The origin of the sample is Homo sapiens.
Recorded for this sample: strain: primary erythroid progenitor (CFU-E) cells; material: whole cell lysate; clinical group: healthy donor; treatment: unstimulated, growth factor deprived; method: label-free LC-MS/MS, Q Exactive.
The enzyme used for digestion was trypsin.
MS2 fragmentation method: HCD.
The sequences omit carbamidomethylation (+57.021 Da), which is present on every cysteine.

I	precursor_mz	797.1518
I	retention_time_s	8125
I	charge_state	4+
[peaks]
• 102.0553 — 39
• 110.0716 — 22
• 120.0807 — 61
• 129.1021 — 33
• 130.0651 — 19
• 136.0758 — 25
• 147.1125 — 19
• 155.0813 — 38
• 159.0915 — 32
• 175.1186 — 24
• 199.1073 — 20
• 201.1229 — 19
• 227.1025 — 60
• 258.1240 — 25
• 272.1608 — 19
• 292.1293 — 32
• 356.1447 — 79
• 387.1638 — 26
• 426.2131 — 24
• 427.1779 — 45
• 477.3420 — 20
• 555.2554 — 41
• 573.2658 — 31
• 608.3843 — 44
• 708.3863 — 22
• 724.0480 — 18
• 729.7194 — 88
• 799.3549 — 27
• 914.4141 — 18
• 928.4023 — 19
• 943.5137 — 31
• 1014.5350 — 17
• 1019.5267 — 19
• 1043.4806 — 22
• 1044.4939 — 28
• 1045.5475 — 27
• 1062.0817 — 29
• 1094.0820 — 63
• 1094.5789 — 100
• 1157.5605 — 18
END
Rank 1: WAESVPEEAPGFSNTSLIILHQLEDKM[Oxidation]K, probability 0.90
Formula: C142H221N35O46S; Monoisotopic mass: 3184.5751 Da; Mass error: +0.9 ppm; Bond coverage: 10 of 27; From protein: Nuclear pore complex protein Nup133 (NUP133, Q8WUM0); Location: 579-606; Protein's organism: Homo sapiens; Observed mass: 3184.578 Da
Fragment assignments:
  102.0553 Imm-E
  110.0716 Imm-H
  120.0807 Imm-F
  129.1021 y1-H2O
  147.1125 y1
  155.0813 int. PG
  159.0915 Imm-W
  199.1073 int. PE-CO
  201.1229 int. SL
  227.1025 int. PE
  258.1240 b2
  292.1293 int. GFS
  356.1447 int. PEE
  387.1638 b3
  427.1779 int. PEEA
  555.2554 b5-H2O
  573.2658 b5
  729.7194 y19³⁺
  799.3549 b7
  928.4023 b8
  943.5137 y16²⁺
  1044.4939 y8
  1045.5475 y18²⁺
  1062.0817 y19-CH4SO²⁺
  1094.0820 y19²⁺
  1094.5789 y19²⁺ 13C